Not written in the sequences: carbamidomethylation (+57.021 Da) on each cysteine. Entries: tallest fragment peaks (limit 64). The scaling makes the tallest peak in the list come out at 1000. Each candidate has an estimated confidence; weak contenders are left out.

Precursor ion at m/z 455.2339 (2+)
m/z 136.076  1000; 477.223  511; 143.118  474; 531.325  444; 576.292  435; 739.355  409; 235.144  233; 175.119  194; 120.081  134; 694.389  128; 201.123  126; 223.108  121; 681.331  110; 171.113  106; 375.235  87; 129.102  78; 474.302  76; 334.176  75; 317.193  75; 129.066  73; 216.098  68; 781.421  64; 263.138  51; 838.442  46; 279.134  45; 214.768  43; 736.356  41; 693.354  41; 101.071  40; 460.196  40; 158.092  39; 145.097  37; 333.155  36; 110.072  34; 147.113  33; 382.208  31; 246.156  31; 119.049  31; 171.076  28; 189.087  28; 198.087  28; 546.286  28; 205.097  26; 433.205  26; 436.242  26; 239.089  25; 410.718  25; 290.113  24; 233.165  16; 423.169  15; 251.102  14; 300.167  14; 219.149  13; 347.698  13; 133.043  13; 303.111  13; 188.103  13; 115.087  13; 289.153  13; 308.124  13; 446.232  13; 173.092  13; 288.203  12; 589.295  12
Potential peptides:
1) GLYVCAAR, very high, 99%
Formula: C39H64N12O11S | Calculated mass: 908.4538 Da | Matched intensity: 61% | Backbone bonds with an ion: 6 of 7 | From protein: Obscurin-like protein 1 (Obsl1, D3YYU8) | Residues: 315-322 | Precursor neutral mass: 908.453 Da | Order taken from the database: G1-L2
Fragment assignments:
ion	m/z
immonium Y	136.076
y4	477.223
a2	143.118
y5	576.292
y6	739.355
int(YV-CO)	235.144
y1	175.119
b2	171.113
b3	334.176
y3	317.193
int(YV)	263.138
y4-NH3	460.196
y1-NH3	158.092
y2	246.156
int(YVC)	423.169
y3-NH3	300.167
immonium C(cam)	133.043
int(CAA)	303.111
precursor-H2O++	446.232
Further peaks fit a co-eluting peptide: AGSYGVSIR, 2+, precursor 455.24. Ions: b2 129.066, b3 216.098, y2 288.203, y3 375.235, y4 474.302, y5 531.325, y6 694.389, y7 781.421, y8 838.442

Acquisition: The sample was obtained from Mus musculus. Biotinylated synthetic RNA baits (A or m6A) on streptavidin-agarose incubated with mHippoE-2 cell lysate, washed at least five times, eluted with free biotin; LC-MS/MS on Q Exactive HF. The sample: strain: mHippoE-2; material: hippocampal cell line lysate; extract: RNA pulldown, streptavidin-agarose, biotin elution. Protease used: trypsin. Instrument | Q Exactive HF.